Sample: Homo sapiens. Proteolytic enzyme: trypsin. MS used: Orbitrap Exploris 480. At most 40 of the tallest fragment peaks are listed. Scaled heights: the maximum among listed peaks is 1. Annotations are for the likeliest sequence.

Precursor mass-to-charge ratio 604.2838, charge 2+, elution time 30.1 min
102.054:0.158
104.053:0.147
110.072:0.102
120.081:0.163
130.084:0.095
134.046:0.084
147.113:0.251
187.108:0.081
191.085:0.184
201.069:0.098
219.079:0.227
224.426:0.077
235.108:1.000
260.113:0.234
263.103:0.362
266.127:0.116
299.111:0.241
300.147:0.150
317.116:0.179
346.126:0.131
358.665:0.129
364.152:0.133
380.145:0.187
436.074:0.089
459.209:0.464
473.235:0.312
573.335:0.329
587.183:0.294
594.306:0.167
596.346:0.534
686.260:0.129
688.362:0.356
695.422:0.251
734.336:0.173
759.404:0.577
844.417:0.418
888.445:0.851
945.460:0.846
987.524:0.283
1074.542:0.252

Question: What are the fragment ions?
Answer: y1 (147.113); y5 (596.346); y6 (695.422); y7 (844.417); y8 (945.460); y8++ (473.235); b2 (263.103); b3 (364.152); y1-NH3 (130.084); a2 (235.108); internal-HQ (266.127); immonium H (110.072); immonium F (120.081)

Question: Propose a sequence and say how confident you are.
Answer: DFTC[Methylthio]VHQALK
Confidence in the match: 0.99
Not ruled out: none

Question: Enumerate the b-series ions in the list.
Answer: b2 and b3.

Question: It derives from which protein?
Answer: Plasma protease C1 inhibitor (SERPING1, P05155), residues 202 to 211.

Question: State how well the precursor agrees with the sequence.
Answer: Error in ppm: +0.4 (calculated m/z 604.2836).

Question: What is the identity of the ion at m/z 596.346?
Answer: The identity of the m/z 596.346 peak is y5: the last 5 residues (HQALK), charge 1+.